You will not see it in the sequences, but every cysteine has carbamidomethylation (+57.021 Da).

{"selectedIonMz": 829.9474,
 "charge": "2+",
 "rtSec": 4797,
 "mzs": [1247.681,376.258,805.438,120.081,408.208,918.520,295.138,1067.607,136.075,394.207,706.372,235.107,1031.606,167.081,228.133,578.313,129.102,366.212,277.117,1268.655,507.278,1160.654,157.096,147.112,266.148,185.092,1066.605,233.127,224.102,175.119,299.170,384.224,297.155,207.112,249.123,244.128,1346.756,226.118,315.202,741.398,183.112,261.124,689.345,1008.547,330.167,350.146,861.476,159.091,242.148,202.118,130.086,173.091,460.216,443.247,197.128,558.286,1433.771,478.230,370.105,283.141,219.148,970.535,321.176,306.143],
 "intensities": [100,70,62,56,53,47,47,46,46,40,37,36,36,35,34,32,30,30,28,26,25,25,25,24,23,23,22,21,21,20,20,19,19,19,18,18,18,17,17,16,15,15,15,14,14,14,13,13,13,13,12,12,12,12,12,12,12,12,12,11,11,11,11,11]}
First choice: AGPSVSELIVQAVSSSK
Probability: 99%
Modified residues: none; Monoisotopic mass: 1657.8887 Da; Precursor mass error: -5.1 ppm; Share of listed intensity explained: 43%; Bond coverage: 13 of 16; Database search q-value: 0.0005; Protein match: Histone H1.1 (H1-1, P43275); Taxon: Mus musculus; Observed mass: 1657.880 Da; Order not shown by the fragments: A1-P3
Annotated peaks:
147.112	y1 +K
321.176	y3 +SS
408.208	y4 +S
507.278	y5 +V
578.313	y6 +A
706.372	y7 +Q
805.438	y8 +V
918.520	y9 +I
1031.606	y10 +L
1160.654	y11 +E
1247.681	y12 +S
1346.756	y13 +V
1433.771	y14 +S
226.118	b3 +AGP
129.102	y1-H2O
130.086	y1-NH3
689.345	y7-NH3
295.138	b4-H2O
394.207	b5-H2O
299.170	internal VQA
330.167	internal SEL
443.247	internal SELI

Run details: Origin (species): Mus musculus. Recorded for this sample: material: male germ cells; fraction: fraction 5. Protease: trypsin. MS/MS on Q Exactive HF, fragmentation by HCD.